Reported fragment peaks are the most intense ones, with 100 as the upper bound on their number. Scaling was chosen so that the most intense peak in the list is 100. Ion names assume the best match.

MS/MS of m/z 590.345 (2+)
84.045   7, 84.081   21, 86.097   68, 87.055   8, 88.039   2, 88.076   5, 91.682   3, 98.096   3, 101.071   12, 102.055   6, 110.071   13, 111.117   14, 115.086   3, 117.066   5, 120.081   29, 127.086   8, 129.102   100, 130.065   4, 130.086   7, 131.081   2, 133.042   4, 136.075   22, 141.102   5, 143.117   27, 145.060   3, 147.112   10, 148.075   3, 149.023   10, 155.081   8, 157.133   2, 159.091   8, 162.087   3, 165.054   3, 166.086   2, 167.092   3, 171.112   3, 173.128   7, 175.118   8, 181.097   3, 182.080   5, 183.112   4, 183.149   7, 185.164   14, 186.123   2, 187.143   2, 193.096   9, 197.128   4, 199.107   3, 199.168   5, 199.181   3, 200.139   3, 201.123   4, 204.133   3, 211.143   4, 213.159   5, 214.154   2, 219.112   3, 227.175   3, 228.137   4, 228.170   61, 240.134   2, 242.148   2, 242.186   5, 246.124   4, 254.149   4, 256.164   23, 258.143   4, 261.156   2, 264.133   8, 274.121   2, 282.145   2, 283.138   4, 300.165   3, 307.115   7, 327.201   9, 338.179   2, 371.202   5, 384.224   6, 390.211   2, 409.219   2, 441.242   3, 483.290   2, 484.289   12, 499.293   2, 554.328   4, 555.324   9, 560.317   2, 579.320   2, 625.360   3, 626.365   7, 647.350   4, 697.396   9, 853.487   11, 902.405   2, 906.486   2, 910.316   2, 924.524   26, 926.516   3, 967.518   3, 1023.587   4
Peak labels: imm. K-NH3 = 84.08, imm. L/I = 86.10, imm. H = 110.07, a1 = 129.10, y1-NH3 = 130.09, VA-CO internal = 143.12, y1 = 147.11, VA internal = 171.11, a2 = 228.17, ALG internal = 242.15, b2 = 256.16, b3 = 327.20, b4 = 384.22, b5 = 483.29, b6 = 554.33, y6 = 626.37, y7 = 697.40, y9 = 853.49, y10 = 924.52, y11 = 1023.59
ID: [Carbamidomethyl]-VVAGVATALGHK
Certainty: 85%
Modifications: carbamidomethylation on the N-terminus | Formula: C52H90N16O15 | Calculated mass: 1178.6772 Da | Matched intensity: 51% | Bonds covered: 7 of 11 | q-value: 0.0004 | Order taken from the database: T7-H11

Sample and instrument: Runs compare knockout and wild-type samples across two acquisition batches. The later batch pairs liver and lung samples from individual knockout and wild-type animals; the earlier batch splits samples into H and L groups. Recorded for this sample: material: lung. Cleaved with trypsin. Note that fragmentation was by HCD.